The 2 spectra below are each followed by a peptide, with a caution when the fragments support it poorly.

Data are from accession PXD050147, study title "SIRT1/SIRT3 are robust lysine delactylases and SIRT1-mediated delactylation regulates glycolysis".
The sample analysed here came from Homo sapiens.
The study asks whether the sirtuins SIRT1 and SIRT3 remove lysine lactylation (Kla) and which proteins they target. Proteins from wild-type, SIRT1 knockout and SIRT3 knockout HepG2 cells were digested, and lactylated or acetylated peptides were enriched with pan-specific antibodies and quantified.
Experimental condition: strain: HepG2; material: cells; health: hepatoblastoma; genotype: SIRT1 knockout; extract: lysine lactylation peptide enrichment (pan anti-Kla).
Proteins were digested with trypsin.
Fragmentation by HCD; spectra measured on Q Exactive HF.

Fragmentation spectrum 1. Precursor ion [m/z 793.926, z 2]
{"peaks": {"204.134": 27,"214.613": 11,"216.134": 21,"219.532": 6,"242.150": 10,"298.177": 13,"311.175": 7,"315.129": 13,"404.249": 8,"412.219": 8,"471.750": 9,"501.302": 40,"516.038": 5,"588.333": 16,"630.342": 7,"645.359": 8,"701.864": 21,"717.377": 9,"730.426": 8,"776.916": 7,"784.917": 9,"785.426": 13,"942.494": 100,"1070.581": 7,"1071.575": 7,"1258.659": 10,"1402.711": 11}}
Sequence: AIGSTSKPQESPK[Lactyl]GK, probability 75%
Matched peaks:
y2	204.134
int(SK)	216.134
b3	242.150
int(PK[Lactyl])	298.177
b4-H2O	311.175
y3	404.249
b5-H2O	412.219
y8++	471.750
y4	501.302
y5	588.333
b7	645.359
y13++	701.864
y6	717.377
prec-H2O++	784.917
prec-H2O++ isotope	785.426
y8	942.494
y9	1070.581
y11	1258.659
y13	1402.711

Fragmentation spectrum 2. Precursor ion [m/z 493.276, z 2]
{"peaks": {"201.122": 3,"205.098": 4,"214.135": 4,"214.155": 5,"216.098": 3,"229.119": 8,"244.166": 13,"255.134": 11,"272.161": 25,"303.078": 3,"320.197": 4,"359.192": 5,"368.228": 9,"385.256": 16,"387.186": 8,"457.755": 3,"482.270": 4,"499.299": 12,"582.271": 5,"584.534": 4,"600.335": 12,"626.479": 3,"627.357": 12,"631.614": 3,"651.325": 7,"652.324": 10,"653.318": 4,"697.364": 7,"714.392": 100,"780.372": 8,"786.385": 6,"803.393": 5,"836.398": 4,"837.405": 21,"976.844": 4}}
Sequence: AK[Lactyl]SQNPLR, probability 75%
Matched peaks:
int(SQ)	216.098
a2	244.166
b2-NH3	255.134
b2	272.161
b3	359.192
y3-NH3	368.228
y3	385.256
y7++	457.755
y4-NH3	482.270
y4	499.299
y5	627.357
y6-NH3	697.364
y6	714.392